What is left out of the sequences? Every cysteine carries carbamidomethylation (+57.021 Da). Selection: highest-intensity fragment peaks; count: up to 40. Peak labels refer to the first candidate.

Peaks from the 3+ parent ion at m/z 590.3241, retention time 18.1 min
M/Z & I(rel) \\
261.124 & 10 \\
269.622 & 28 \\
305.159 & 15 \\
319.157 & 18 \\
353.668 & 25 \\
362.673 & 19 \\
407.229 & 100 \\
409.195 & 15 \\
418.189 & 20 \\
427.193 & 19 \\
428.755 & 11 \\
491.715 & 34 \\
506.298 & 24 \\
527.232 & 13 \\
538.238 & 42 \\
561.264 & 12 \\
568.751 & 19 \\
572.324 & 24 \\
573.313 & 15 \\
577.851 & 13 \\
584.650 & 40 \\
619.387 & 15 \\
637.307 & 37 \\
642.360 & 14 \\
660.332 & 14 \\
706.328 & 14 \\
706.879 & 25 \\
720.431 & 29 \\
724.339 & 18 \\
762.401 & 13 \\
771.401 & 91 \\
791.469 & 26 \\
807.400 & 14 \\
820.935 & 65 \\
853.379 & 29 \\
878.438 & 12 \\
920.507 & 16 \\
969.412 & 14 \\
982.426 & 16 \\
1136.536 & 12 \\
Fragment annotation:
ion	m/z
y7 2+	428.76
y11 2+	642.36
y12 2+ +E	706.88
y13 2+ +E	771.40
y14 2+ +V	820.94
y13-H2O 2+	762.40
precursor-NH3 3+	584.65
Top hit: KVEEEANLPVESLRR (very likely, 90%)
PTMs: none
Mass error: +1.4 ppm
Explained intensity: 26%
Cleavages seen: 5 of 14
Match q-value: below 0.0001
Observed mass: 1767.950 Da
Order not shown by the fragments: E5-L8, P9-R15

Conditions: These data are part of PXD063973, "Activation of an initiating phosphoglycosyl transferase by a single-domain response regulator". organism=Myxococcus xanthus DK 1622. Experimental condition: strain: DK1622 background; material: cells. enzyme=trypsin. Measured on Orbitrap Exploris 480 (HCD).